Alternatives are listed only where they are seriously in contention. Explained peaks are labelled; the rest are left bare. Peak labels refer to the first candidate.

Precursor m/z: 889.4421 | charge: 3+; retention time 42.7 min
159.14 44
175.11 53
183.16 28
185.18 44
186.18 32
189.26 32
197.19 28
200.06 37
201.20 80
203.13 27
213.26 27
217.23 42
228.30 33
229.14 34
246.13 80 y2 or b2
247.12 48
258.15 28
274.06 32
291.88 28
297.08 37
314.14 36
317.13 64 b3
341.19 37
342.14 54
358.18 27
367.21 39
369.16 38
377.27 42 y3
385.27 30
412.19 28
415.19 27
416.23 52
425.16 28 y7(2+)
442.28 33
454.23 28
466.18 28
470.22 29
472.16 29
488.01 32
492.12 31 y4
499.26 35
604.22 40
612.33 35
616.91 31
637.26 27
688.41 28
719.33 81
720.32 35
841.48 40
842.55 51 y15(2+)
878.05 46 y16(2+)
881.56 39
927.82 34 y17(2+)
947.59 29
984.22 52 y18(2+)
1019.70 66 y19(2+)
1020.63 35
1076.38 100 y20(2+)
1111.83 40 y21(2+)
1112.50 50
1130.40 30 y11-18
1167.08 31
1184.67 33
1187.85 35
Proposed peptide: MNAQAIALVACYLRGGGQLDEDMVK, firm
Mods: none; Calculated monoisotopic mass: 2665.3026 Da; Precursor mass error: +0.7 ppm; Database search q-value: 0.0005; Protein's organism: Mus musculus; Precursor neutral mass: 2665.304 Da; Order taken from the database: M1-A3, C11-Q18, L19-E21, M23-K25

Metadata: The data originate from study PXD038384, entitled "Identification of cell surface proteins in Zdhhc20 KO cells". Source species: Mus musculus. The enzyme used for digestion was trypsin. Precursors were fragmented using HCD; instrument: Orbitrap Fusion Lumos. Fragments were measured at unit resolution, so match them within 0.5 m/z.